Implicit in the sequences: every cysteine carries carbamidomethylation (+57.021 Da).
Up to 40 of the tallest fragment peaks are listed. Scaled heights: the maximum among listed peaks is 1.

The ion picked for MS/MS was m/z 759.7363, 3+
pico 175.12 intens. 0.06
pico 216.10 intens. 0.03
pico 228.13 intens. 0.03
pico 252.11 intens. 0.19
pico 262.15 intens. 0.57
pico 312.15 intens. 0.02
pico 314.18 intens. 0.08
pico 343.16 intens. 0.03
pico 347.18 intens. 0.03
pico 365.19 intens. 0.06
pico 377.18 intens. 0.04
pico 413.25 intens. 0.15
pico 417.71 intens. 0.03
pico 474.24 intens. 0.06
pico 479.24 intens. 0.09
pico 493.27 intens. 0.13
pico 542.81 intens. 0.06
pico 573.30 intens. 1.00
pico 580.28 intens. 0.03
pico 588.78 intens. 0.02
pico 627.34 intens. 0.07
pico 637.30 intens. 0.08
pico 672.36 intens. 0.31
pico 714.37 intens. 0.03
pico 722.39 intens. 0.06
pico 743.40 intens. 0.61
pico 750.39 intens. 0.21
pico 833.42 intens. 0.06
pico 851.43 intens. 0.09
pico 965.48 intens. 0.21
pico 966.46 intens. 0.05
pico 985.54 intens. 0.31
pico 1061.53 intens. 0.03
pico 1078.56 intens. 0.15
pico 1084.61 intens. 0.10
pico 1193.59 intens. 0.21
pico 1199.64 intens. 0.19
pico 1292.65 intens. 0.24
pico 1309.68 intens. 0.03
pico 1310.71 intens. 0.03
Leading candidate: HNINTGLTNIDVK(gg)AVPVDSR, firm, 99%
Modified residues: a diglycine remnant of ubiquitin on K13 | Formula: C96H161N31O33 | Calculated mass: 2276.1873 Da | Precursor mass error: -0.1 ppm | Protein match: Choline/ethanolamine transporter FLVCR1 (Flvcr1, B2RXV4) | Residues: 524-543 | Organism: Mus musculus | Residues whose order the peaks leave open: H1-N2, P16-V17
Peak labels:
175.12	y1+
262.15	y2+
377.18	y3+
573.30	y5+
672.36	y6+
743.40	y7+
985.54	y8+
493.27	y8++
1084.61	y9+
542.81	y9++
1199.64	y10+
252.11	b2+
365.19	b3+
479.24	b4+
580.28	b5+
637.30	b6+
750.39	b7+
851.43	b8+
965.48	b9+
1078.56	b10+
1193.59	b11+
1292.65	b12+
347.18	b3-H2O+
833.42	b8-H2O+
474.24	b9-H2O++
1061.53	b10-NH3+
588.78	b11-NH3++
722.39	a7+
216.10	int. NT
228.13	int. NI
312.15	int. PVD
314.18	int. K(gg)A
343.16	int. NID
413.25	int. VK(gg)A

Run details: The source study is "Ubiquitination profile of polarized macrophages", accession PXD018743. The sample under study is from Mus musculus. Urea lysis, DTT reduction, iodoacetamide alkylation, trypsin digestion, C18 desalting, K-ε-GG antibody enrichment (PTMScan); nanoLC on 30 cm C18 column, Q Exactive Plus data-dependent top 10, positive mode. Recorded for this sample: material: macrophages; treatment: interleukin-4; extract: K-ε-GG ubiquitin remnant peptide enrichment. Proteins were subjected to digestion with trypsin. Note that fragmentation was by HCD.